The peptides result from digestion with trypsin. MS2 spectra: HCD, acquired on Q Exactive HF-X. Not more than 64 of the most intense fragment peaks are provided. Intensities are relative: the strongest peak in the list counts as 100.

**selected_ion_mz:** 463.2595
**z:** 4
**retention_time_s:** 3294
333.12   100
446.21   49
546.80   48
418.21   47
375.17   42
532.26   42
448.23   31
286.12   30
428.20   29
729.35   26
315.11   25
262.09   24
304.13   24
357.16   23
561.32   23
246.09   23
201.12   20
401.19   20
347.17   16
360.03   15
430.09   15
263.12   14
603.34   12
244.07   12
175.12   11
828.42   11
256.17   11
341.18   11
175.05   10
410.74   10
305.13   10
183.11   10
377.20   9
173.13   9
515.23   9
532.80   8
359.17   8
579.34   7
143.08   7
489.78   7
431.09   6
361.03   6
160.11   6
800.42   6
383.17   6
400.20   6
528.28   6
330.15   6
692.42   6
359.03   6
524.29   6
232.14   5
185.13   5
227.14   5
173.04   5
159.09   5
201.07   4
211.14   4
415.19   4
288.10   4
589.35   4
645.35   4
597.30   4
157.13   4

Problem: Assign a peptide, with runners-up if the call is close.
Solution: ARTLHLQTGNLLNWGR [0.99]

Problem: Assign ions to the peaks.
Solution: 159.09 is W immonium, 175.12 is y1, 232.14 is y2, 410.74 is b7²⁺, 489.78 is b9²⁺, 515.23 is y4-NH3, 532.26 is y4, 546.80 is b10²⁺, 579.34 is b5, 603.34 is b11²⁺, 645.35 is y5, 692.42 is b6

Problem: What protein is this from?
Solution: Glutamate--cysteine ligase regulatory subunit (GCLM, P48507), residues 15 to 30.

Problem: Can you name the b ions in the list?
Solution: b5, b6, b7, b9, b10 and b11.

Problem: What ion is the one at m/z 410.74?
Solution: For m/z 410.74, the assignment is b7²⁺: the first 7 residues (ARTLHLQ), charge 2+.